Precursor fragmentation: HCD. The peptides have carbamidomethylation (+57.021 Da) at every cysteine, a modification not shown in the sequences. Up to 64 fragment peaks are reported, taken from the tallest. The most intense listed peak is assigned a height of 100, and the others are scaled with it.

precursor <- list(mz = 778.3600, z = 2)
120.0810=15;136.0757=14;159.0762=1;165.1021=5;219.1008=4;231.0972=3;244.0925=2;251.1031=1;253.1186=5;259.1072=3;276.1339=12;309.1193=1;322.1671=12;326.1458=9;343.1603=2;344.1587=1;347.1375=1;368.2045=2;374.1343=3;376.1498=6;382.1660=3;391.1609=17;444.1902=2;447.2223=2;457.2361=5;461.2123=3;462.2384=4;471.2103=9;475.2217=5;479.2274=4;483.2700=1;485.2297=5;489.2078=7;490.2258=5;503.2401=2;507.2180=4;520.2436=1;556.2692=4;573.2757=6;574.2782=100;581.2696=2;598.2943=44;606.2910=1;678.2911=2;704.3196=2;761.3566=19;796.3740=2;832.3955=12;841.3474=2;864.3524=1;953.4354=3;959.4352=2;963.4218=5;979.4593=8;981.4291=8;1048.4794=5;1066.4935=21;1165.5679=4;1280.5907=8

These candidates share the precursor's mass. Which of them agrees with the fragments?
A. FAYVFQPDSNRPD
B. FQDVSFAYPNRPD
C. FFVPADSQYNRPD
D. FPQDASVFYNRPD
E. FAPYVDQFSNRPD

B, sequence FQDVSFAYPNRPD. b and y ions matched in the spectrum: 1 for A, 11 for B, 1 for C, 1 for D and 2 for E.

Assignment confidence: 99%
What each peak is:
mz,ion
120.0810,imm F
136.0757,imm Y
231.0972,y2
244.0925,int(QD)
259.1072,b2-NH3
276.1339,b2
343.1603,int(QDV)
368.2045,int(PNR)
374.1343,b3-NH3
391.1609,b3
479.2274,int(FAYP)
490.2258,b4
574.2782,y10-H2O++
581.2696,y5-NH3
598.2943,y5
761.3566,y6
832.3955,y7
979.4593,y8
1048.4794,y9-H2O
1066.4935,y9
1165.5679,y10
1280.5907,y11